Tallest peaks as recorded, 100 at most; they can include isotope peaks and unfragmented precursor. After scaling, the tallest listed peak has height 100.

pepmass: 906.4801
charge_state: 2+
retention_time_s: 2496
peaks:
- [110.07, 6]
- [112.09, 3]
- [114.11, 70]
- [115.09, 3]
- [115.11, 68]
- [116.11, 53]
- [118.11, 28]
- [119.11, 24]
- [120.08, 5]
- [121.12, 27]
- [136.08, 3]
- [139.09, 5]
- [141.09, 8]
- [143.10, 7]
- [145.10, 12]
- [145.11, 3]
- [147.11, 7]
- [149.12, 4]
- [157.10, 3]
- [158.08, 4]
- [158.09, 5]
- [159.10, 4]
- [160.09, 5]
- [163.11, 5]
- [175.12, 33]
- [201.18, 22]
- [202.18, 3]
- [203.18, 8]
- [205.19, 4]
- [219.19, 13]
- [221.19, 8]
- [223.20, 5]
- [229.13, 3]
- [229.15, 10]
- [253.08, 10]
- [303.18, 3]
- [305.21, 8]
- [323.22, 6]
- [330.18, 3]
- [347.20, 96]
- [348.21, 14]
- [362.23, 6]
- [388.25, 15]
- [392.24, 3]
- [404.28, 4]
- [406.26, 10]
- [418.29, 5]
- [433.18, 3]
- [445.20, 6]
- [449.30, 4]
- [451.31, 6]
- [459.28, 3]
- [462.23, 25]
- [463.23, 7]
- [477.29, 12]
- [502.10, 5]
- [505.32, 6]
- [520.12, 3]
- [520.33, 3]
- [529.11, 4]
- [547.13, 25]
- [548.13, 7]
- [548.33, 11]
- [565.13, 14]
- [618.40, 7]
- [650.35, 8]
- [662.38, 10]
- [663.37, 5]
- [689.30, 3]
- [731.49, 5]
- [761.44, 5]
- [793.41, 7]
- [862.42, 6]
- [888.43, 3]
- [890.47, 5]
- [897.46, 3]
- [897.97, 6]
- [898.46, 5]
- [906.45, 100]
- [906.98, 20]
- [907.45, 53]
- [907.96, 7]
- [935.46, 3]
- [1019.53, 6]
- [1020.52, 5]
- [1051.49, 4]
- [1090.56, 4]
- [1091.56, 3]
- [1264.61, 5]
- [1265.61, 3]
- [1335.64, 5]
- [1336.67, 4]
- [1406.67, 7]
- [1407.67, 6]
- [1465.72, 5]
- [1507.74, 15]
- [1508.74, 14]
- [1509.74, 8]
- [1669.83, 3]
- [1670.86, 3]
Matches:
1) (itraq8)-TAANVEEAFIN(deam)TAR - secure
Precursor error: +4.9 ppm
Share of listed intensity explained: 52%
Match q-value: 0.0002
From protein: Ras-related protein Rab-2A (C7M84_021806, A0A3R7LR38)
Position in protein: 106-119
Stretches of unproven order: F9-I10, T12-A13
Peak labels: 175.12 (y_1); 347.20 (y_3); 462.23 (y_4); 793.41 (y_7); 1051.49 (y_9); 1264.61 (y_11); 1335.64 (y_12); 1406.67 (y_13); 406.26 (b_1); 477.29 (b_2); 548.33 (b_3); 662.38 (b_4); 761.44 (b_5); 890.47 (b_6); 1019.53 (b_7); 1090.56 (b_8); 1465.72 (b_11); 158.09 (y_1-NH3); 229.13 (y_2-NH3); 330.18 (y_3-NH3); 445.20 (y_4-NH3); 459.28 (b_2-H2O); 449.30 (a_2); 520.33 (a_3); 897.46 (parent-H2O^2+); 897.97 (parent-NH3^2+); 112.09 (immonium R-NH3); 305.21 (tag ion); 114.11 (reporter ion); 115.11 (reporter ion); 116.11 (reporter ion); 118.11 (reporter ion); 119.11 (reporter ion); 121.12 (reporter ion); 348.21 (y_3 isotope); 463.23 (y_4 isotope); 1091.56 (b_8 isotope); 1265.61 (y_11 isotope); 1407.67 (y_13 isotope)

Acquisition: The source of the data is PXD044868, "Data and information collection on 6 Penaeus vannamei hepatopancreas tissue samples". The sample was obtained from Penaeus vannamei. Experimental condition: material: hepatopancreas; treatment: white spot syndrome virus infection; time: 12 h post infection. Proteolysis: trypsin. Recorded on Q Exactive HF.